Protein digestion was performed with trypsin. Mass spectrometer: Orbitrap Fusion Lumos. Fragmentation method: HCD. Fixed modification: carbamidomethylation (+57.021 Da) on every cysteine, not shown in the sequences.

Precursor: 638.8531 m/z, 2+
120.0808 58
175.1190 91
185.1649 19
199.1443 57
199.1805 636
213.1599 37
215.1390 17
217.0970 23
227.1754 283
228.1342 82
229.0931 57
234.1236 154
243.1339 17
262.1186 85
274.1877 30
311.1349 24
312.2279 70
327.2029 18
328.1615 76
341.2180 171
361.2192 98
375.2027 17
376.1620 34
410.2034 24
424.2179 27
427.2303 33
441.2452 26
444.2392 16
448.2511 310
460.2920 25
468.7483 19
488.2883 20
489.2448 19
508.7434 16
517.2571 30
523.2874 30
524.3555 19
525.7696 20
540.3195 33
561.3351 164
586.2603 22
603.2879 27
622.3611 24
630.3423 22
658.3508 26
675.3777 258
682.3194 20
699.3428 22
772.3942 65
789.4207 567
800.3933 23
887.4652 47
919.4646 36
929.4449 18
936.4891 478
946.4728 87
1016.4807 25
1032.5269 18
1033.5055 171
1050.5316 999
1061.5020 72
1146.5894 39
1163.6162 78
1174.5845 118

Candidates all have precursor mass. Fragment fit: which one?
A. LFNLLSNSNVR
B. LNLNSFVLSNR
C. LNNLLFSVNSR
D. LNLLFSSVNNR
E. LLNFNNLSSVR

Option E: LLNFNNLSSVR.

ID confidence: confident
Annotated peaks: y1 = 175.1190, y2 = 274.1877, y3 = 361.2192, y4 = 448.2511, y5 = 561.3351, y6 = 675.3777, y7 = 789.4207, y8 = 936.4891, y8++ = 468.7483, y9 = 1050.5316, y9++ = 525.7696, y10 = 1163.6162, b2 = 227.1754, b3 = 341.2180, b4 = 488.2883, y6-NH3 = 658.3508, y7-NH3 = 772.3942, y8-NH3 = 919.4646, y9-H2O = 1032.5269, y9-NH3 = 1033.5055, y9-NH3++ = 517.2571, y10-NH3 = 1146.5894, b6-NH3 = 699.3428, a2 = 199.1805, a4 = 460.2920, precursor-NH3++ = 630.3423, LN internal = 228.1342, NN internal = 229.0931, NF-CO internal = 234.1236, NF internal = 262.1186, LNF internal = 375.2027, NFN internal = 376.1620, LNFN internal = 489.2448, immonium F = 120.0808